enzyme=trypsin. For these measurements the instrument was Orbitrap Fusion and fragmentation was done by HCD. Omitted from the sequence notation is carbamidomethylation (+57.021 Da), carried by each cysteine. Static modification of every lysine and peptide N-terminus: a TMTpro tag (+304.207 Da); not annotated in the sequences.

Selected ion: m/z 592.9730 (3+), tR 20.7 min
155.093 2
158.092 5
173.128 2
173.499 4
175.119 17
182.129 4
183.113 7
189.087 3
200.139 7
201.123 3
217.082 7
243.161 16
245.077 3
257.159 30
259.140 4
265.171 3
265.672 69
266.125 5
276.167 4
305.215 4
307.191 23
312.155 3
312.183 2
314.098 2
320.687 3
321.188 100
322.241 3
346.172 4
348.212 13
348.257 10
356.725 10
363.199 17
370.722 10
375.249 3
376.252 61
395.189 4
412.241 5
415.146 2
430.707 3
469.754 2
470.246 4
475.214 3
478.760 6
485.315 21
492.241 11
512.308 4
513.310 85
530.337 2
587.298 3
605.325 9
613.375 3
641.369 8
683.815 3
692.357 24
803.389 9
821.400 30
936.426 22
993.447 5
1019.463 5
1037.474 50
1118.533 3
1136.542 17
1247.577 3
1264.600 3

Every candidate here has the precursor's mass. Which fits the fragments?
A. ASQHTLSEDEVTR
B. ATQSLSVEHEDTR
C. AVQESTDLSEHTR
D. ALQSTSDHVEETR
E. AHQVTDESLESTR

(E)

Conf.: very strong
Explained peaks:
m/z 158.092: y1-NH3
m/z 173.128: internal-VT-CO
m/z 175.119: y1
m/z 183.113: internal-VT-H2O
m/z 189.087: internal-ST
m/z 201.123: internal-VT
m/z 217.082: internal-TD
m/z 245.077: internal-DE
m/z 257.159: b2++
m/z 259.140: y2-NH3
m/z 266.125: internal-HQ
m/z 276.167: y2
m/z 305.215: whole tag
m/z 312.183: b3-H2O++
m/z 321.188: b3++
m/z 346.172: y3-NH3
m/z 348.257: a1
m/z 363.199: y3
m/z 370.722: b4++
m/z 376.252: b1
m/z 412.241: b5-H2O++
m/z 469.754: b6-H2O++
m/z 470.246: b6-NH3++
m/z 475.214: y4-NH3
m/z 478.760: b6++
m/z 485.315: a2
m/z 492.241: y4
m/z 513.310: b2
m/z 587.298: parent-NH3+++
m/z 605.325: y5
m/z 613.375: a3
m/z 641.369: b3
m/z 692.357: y6
m/z 803.389: y7-H2O
m/z 821.400: y7
m/z 936.426: y8
m/z 1019.463: y9-H2O
m/z 1037.474: y9
m/z 1118.533: y10-H2O
m/z 1136.542: y10
m/z 1247.577: y11-NH3
m/z 1264.600: y11